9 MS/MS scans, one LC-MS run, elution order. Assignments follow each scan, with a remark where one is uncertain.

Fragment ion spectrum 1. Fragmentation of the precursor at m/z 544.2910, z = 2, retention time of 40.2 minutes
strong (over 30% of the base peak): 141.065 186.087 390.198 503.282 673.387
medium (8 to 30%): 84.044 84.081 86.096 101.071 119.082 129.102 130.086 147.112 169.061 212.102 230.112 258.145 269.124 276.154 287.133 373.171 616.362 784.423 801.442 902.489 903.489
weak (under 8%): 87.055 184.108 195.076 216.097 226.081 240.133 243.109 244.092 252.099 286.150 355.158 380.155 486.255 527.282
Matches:
#1 ANTQGLIGE(+57.02)K (prob. 40%)
Neutral mass: 1086.567 Da
Marked peaks: 84.044 -> immonium Q-NH3, 84.081 -> immonium K-NH3, 86.096 -> immonium L/I, 87.055 -> immonium N, 101.071 -> immonium Q, 129.102 -> y1-H2O, 130.086 -> y1-NH3, 147.112 -> y1, 169.061 -> b2-NH3, 186.087 -> b2, 212.102 -> int TQ-H2O, 216.097 -> int NT, 226.081 -> int GE(+57.02)-H2O, 230.112 -> int TQ, 244.092 -> int GE(+57.02), 269.124 -> b3-H2O, 287.133 -> b3, 373.171 -> y3-NH3, 390.198 -> y3, 486.255 -> y4-NH3, 503.282 -> y4, 616.362 -> y5, 673.387 -> y6, 784.423 -> y7-NH3, 801.442 -> y7, 902.489 -> y8, 903.489 -> y8 M+1

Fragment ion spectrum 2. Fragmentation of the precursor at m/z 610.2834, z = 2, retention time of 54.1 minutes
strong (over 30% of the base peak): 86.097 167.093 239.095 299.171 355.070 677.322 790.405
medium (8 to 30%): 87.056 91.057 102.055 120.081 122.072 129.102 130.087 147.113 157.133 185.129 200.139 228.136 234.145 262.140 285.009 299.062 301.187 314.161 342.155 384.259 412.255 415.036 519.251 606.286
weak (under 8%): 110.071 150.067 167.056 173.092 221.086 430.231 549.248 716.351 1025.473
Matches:
#1 (+57.02)-HFDTLGEESK (prob. 50%)
#2 H(+57.02)FDTLGEESK (prob. 25%)
Same sequence; the site is what is uncertain.
Neutral mass: 1218.552 Da
Marked peaks (first sequence): 86.097 -> immonium L/I, 102.055 -> immonium E, 110.071 -> immonium H, 120.081 -> immonium F, 129.102 -> y1-H2O, 130.087 -> y1-NH3, 147.113 -> y1, 167.093 -> a1, 234.145 -> y2, 314.161 -> a2, 342.155 -> b2, 549.248 -> y5, 1025.473 -> y9

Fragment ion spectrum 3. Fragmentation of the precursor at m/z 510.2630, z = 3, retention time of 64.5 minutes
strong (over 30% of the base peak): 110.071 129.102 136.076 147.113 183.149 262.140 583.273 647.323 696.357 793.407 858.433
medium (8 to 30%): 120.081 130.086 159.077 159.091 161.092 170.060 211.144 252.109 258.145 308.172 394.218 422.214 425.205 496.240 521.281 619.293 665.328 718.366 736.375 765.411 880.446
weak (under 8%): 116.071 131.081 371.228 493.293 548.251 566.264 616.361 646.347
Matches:
#1 VAHNVGSAPLSAYDK (prob. 99%)
Elemental formula: C67H105N19O22
Backbone bonds with an ion: 10 of 14
Taxon: Helicobacter pylori
Neutral mass: 1527.767 Da
Specificity: one end was not made by the enzyme
Marked peaks: 110.071 -> immonium H, 129.102 -> y1-H2O, 130.086 -> y1-NH3, 131.081 -> int SA-CO, 136.076 -> immonium Y, 147.113 -> y1, 159.077 -> int SA, 183.149 -> int PL-CO, 211.144 -> int PL, 252.109 -> int HN, 262.140 -> y2, 308.172 -> b3, 394.218 -> a4, 422.214 -> b4, 425.205 -> y3, 496.240 -> y4, 521.281 -> b5, 583.273 -> y5, 647.323 -> b7-H2O, 696.357 -> y6, 718.366 -> b8-H2O, 736.375 -> b8, 793.407 -> y7

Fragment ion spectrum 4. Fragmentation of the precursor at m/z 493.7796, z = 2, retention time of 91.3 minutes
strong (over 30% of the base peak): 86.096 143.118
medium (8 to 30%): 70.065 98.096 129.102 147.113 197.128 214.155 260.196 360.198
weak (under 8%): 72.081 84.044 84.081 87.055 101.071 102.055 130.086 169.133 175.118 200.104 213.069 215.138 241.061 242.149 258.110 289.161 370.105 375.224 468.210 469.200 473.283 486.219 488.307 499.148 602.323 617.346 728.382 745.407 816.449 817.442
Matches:
#1 (+57.02)-LAQELDIK (prob. 80%)
#2 (+57.02)-LAQELDLK (prob. 5%)
The I/L forms fit the peaks equally well.
Neutral mass: 985.545 Da
Marked peaks (first sequence): 84.044 -> immonium E-H2O, 84.081 -> immonium K-NH3, 86.096 -> immonium L/I, 101.071 -> immonium Q, 102.055 -> immonium E, 129.102 -> y1-H2O, 130.086 -> y1-NH3, 143.118 -> a1, 147.113 -> y1, 200.104 -> int AQ, 214.155 -> a2, 242.149 -> b2, 258.110 -> int QE, 260.196 -> y2, 375.224 -> y3, 486.219 -> int QELD, 488.307 -> y4, 617.346 -> y5, 728.382 -> y6-NH3, 745.407 -> y6, 816.449 -> y7

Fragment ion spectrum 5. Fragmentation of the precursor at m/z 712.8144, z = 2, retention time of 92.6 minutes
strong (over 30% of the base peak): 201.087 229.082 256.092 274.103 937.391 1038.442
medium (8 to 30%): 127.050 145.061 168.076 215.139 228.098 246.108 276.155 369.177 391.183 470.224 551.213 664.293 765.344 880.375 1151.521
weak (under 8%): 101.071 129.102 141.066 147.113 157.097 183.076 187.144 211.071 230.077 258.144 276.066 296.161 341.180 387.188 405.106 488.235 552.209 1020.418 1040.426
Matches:
#1 (+57.02)-DTLTGDTLC(+57.02)DEK (prob. 60%)
#2 D(+57.02)TLTGDTLC(+57.02)DEK (prob. 10%)
Same sequence; the site is what is uncertain.
Neutral mass: 1423.614 Da
Marked peaks (first sequence): 129.102 -> y1-H2O, 145.061 -> a1, 147.113 -> y1, 187.144 -> int TL-CO, 215.139 -> int TL, 246.108 -> a2, 256.092 -> b2-H2O, 258.144 -> y2-H2O, 274.103 -> b2, 276.066 -> int C(+57.02)D, 276.155 -> y2, 369.177 -> b3-H2O, 387.188 -> b3, 391.183 -> y3, 405.106 -> int C(+57.02)DE, 470.224 -> b4-H2O, 488.235 -> b4, 551.213 -> y4, 664.293 -> y5, 765.344 -> y6, 880.375 -> y7, 937.391 -> y8, 1038.442 -> y9, 1151.521 -> y10

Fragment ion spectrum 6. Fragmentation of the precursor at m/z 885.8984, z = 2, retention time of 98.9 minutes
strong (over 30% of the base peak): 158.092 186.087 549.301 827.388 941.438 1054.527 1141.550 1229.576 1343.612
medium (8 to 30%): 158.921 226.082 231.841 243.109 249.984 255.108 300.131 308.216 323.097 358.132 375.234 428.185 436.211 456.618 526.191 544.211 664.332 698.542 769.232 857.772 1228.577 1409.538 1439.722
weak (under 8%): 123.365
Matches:
#1 (+57.02)-GANQDSSINYDSSSRL (prob. 65%)
Neutral mass: 1769.782 Da
Marked peaks: 158.092 -> a2, 186.087 -> b2, 243.109 -> int NQ, 300.131 -> b3, 375.234 -> y3, 428.185 -> b4, 526.191 -> b5-NH3, 549.301 -> y5, 664.332 -> y6, 827.388 -> y7, 941.438 -> y8, 1054.527 -> y9, 1141.550 -> y10, 1228.577 -> y11, 1343.612 -> y12

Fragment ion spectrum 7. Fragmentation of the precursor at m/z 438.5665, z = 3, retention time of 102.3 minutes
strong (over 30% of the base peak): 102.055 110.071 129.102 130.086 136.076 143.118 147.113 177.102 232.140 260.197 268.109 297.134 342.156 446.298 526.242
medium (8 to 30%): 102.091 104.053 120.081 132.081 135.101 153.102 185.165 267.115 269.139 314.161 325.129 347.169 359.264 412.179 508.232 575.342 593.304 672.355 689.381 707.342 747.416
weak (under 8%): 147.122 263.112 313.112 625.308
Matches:
#1 (+57.02)-FHPSVNESVIK (prob. 40%)
#2 FH(+57.02)PSVNESVIK (prob. 35%)
Same sequence; the site is what is uncertain.
Neutral mass: 1312.678 Da
Marked peaks (first sequence): 102.055 -> immonium E, 110.071 -> immonium H, 120.081 -> immonium F, 129.102 -> y1-H2O, 130.086 -> y1-NH3, 147.113 -> y1, 177.102 -> a1, 260.197 -> y2, 314.161 -> a2, 342.156 -> b2, 359.264 -> y3, 446.298 -> y4, 508.232 -> b4-H2O, 526.242 -> b4, 575.342 -> y5, 625.308 -> b5, 672.355 -> y6-NH3, 689.381 -> y6

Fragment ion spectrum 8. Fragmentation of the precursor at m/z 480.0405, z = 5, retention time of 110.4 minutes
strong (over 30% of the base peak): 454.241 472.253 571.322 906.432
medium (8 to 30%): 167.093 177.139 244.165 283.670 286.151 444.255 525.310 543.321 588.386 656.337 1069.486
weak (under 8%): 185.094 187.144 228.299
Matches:
#1 ERVSVPSKDDTIYSYH(+57.02)DSIK (prob. 30%)
#2 ERVSVPSKDDTIYSYHD(+57.02)SIK (prob. 5%)
Same sequence; the site is what is uncertain.
Neutral mass: 2395.166 Da
Marked peaks (first sequence): 185.094 -> int PS, 286.151 -> b2, 444.255 -> a4, 454.241 -> b4-H2O, 472.253 -> b4, 571.322 -> b5, 656.337 -> y5, 906.432 -> y7, 1069.486 -> y8

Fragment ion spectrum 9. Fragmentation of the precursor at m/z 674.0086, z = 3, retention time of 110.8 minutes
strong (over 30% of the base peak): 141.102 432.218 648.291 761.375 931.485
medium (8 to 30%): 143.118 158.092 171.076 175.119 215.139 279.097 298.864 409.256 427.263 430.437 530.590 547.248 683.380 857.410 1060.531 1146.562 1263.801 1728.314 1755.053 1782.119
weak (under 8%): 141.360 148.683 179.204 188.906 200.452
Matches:
#1 (+57.02)-KIQQQYDQGLLTDQER (prob. 65%)
#2 K(+57.02)IQQQYDQGLLTDQER (prob. 5%)
Same sequence; the site is what is uncertain.
Neutral mass: 2019.004 Da
Marked peaks (first sequence): 141.102 -> b2-H2O^2, 158.092 -> y1-NH3, 175.119 -> y1, 215.139 -> int LT, 279.097 -> int YD, 409.256 -> b3-H2O, 427.263 -> b3, 432.218 -> y3, 547.248 -> y4, 648.291 -> y5, 683.380 -> b5, 761.375 -> y6, 931.485 -> y8, 1146.562 -> b9

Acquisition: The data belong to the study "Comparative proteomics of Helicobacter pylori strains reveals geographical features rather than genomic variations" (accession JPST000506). The sample: organism: Helicobacter pylori. The digest was prepared with trypsin.